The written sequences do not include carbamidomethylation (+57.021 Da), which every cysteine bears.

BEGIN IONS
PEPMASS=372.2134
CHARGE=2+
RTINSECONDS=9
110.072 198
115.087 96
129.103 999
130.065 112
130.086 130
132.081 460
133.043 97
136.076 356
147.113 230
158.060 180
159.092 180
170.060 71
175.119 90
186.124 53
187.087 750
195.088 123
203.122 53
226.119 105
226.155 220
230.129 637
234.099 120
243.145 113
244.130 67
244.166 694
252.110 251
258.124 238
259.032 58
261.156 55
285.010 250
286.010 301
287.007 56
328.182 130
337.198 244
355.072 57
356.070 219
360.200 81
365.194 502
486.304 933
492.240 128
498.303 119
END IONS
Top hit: AWGGKPK (leaning, 75%)
Peak assignments: 129.10 y1-H2O | 486.30 y5 | 244.17 y2 | 230.13 a2 | 258.12 b2 | 147.11 y1 | 226.16 y2-H2O | 159.09 imm(W) | 328.18 y6-NH3++ | 130.09 y1-NH3 | 243.15 internal GGK

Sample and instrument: Biological source: Salmo salar. Recorded for this sample: material: blood serum. Proteins were cut into peptides with trypsin. Instrument: Q Exactive; fragmentation: HCD.